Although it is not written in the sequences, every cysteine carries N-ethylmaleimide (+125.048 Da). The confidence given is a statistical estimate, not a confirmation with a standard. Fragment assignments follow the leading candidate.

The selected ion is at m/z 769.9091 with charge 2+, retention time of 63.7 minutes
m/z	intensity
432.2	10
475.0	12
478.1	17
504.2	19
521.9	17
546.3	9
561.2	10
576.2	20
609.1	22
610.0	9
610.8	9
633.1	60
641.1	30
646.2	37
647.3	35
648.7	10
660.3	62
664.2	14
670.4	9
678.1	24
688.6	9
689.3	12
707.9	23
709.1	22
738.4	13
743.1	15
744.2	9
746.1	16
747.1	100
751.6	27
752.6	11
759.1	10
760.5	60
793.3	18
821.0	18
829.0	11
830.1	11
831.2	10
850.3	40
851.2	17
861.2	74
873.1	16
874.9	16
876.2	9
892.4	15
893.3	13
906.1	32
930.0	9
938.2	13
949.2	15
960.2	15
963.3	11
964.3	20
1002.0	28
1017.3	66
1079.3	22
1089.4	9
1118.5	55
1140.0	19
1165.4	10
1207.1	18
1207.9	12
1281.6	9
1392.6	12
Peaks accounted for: [(475.0, "y4"), (576.2, "y5"), (633.1, "y6"), (861.2, "y8"), (960.2, "y9"), (1017.3, "y10"), (1118.5, "y11"), (1281.6, "y12"), (641.1, "y12 2+"), (521.9, "b5"), (678.1, "b7"), (793.3, "b8"), (906.1, "b9"), (963.3, "b10"), (1392.6, "b14"), (760.5, "p-H2O 2+")]
Shortlist:
#1 SGLYTGVDIGTNTIK: 0.99
Modified residues: none
Chemical formula: C67H111N17O24
Calculated monoisotopic mass: 1537.7988 Da
Share of listed intensity explained: 37%
Bond coverage: 10 of 14
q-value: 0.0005
Observed mass: 1537.804 Da
Order not fixed by the main ion series: S1-L3, N12-I14

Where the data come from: Proteolytic enzyme: trypsin. Instrument = Orbitrap Fusion Lumos; fragmentation = CID. Fragment tolerance: 0.5 m/z.